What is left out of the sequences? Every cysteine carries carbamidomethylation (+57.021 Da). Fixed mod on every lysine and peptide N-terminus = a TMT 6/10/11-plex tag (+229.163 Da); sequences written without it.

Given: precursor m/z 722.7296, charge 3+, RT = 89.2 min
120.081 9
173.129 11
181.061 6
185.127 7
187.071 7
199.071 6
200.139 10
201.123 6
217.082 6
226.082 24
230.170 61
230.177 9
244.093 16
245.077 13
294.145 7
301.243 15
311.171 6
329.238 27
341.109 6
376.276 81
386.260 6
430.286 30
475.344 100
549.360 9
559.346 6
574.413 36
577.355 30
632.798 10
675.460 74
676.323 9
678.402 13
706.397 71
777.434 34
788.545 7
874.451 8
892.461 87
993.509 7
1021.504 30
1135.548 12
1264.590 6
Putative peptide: VTFEADENENITVVK (prob. 99%)
PTMs: only the fixed ones
Elemental formula: C90[13C]8H158N20[15N]2O32
Calculated monoisotopic mass: 2165.1622 Da
Precursor mass error: +2.2 ppm
Matched intensity: 92%
Backbone bonds with an ion: 14 of 14
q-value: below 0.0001
Organism: Homo sapiens
Ion assignments: 120.081 -> immonium F, 173.129 -> int TV-CO, 187.071 -> int AD, 201.123 -> int TV, 217.082 -> int DE-CO, 226.082 -> int EN-H2O, 230.170 -> cleaved tag, 244.093 -> int EN, 245.077 -> int DE, 301.243 -> a1, 329.238 -> b1, 376.276 -> y1, 386.260 -> y5-NH3^2+, 430.286 -> b2, 475.344 -> y2, 549.360 -> a3, 559.346 -> b3-H2O, 574.413 -> y3, 577.355 -> b3, 675.460 -> y4, 678.402 -> a4, 706.397 -> b4, 777.434 -> b5, 788.545 -> y5, 874.451 -> b6-H2O, 892.461 -> b6, 993.509 -> a7, 1021.504 -> b7, 1135.548 -> b8, 1264.590 -> b9

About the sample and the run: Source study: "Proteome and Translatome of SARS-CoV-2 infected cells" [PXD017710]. Organism: Homo sapiens. Proteolytic enzyme: trypsin. The mass spectrometer used was Q Exactive HF, with HCD as the fragmentation method.